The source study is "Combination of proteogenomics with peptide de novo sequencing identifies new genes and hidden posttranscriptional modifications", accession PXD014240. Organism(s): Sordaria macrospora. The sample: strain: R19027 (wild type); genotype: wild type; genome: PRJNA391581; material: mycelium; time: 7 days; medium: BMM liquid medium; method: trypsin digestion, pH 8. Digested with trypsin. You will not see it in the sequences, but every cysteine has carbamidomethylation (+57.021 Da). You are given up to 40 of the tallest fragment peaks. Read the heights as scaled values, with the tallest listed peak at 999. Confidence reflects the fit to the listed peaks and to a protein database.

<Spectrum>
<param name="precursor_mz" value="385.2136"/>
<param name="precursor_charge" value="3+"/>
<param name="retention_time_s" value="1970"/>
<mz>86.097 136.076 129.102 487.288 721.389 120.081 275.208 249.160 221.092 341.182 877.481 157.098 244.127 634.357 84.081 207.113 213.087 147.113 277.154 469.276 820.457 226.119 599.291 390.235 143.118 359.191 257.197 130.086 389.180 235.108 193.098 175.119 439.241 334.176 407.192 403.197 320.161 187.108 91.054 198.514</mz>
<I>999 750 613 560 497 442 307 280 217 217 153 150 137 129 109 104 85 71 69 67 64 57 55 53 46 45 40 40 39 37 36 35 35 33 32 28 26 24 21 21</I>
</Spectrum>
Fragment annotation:
y1 147.113
y2 275.208
y3 390.235
y4 487.288
y5 634.357
y6 721.389
y7 820.457
y8 877.481
y8 2+ 439.241
b2 277.154
b3 334.176
y1-H2O 129.102
y1-NH3 130.086
y2-H2O 257.197
y3-NH3 2+ 187.108
y4-H2O 469.276
a2 249.160
internal GV 157.098
internal YG-CO 193.098
internal SF-CO 207.113
internal PD 213.087
internal YG 221.092
internal SF 235.108
internal DK 244.127
internal YGV 320.161
internal PDK 341.182
internal YGVS 407.192
K-NH3 immonium 84.081
L/I immonium 86.097
F immonium 120.081
Y immonium 136.076
Candidates, best first:
* IYGVSFPDKK	confident
Mods: none
Chemical formula: C55H84N12O15
Explained intensity: 95%
Cleavages seen: 8 of 9
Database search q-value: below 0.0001
Protein: threonine--tRNA ligase (SMACR_03505, A0A8S8ZFC1)
Position in protein: 296-305
Measured neutral mass: 1152.619 Da